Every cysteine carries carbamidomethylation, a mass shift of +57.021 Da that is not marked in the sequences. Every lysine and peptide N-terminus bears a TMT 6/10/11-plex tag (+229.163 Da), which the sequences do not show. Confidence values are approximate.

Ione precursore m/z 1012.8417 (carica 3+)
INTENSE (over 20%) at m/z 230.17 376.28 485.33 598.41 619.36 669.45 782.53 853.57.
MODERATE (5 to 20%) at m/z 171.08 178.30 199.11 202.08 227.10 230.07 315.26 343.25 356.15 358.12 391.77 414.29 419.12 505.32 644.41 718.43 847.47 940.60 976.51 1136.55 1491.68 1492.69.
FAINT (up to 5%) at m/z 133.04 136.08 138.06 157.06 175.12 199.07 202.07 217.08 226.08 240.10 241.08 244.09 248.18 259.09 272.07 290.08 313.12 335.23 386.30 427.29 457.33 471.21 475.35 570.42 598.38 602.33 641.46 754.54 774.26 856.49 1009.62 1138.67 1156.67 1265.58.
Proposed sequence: LAALALASSENSSTPEECEEVNEK
How sure: 0.99
Modifications: only the fixed ones
Calculated monoisotopic mass: 3035.5011 Da
Share of listed intensity explained: 85%
Bond coverage: 18 of 23
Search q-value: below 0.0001
From protein: Nucleolar protein 56 (Nop56, Q9D6Z1)
Position in protein: 454-477
Protein's organism: Mus musculus
Order taken from the database: S9-E10, N11-T14, P15-E16
Explained peaks: 669.45 (b5) | 598.41 (b4) | 230.17 (cleaved tag) | 782.53 (b6) | 485.33 (b3) | 619.36 (y3) | 376.28 (y1) | 853.57 (b7) | 414.29 (b2) | 227.10 (internal PE) | 718.43 (y4) | 343.25 (b1) | 356.15 (internal PEE) | 199.11 (internal TP) | 505.32 (y2) | 419.12 (internal EEC) | 847.47 (y5) | 940.60 (b8) | 1136.55 (y7) | 976.51 (y6) | 1492.69 (y10+i) | 315.26 (a1) | 202.08 (internal NS) | 1491.68 (y10) | 272.07 (internal EC-H2O) | 290.08 (internal EC) | 570.42 (a4) | 774.26 (internal PEECEE) | 133.04 (immonium C(cam)) | 457.33 (a3) | 1138.67 (b10-H2O) | 217.08 (internal SE) | 1265.58 (y8) | 1009.62 (b9-H2O) | 602.33 (y3-NH3) | 226.08 (internal EN-H2O) | 259.09 (internal EE) | 244.09 (internal EN) | 754.54 (a6) | 241.08 (internal EE-H2O) | 199.07 (internal SE-H2O) | 641.46 (a5) | 386.30 (a2) | 1156.67 (b10)

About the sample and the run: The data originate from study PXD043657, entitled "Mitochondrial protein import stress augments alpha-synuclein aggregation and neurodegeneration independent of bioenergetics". The material is from Mus musculus. Sample conditions: material: spinal cord, Triton X-100 insoluble fraction; extract: 0.5% Triton X-100 insoluble fraction. Proteins were digested with trypsin. Instrument | Orbitrap Fusion Lumos.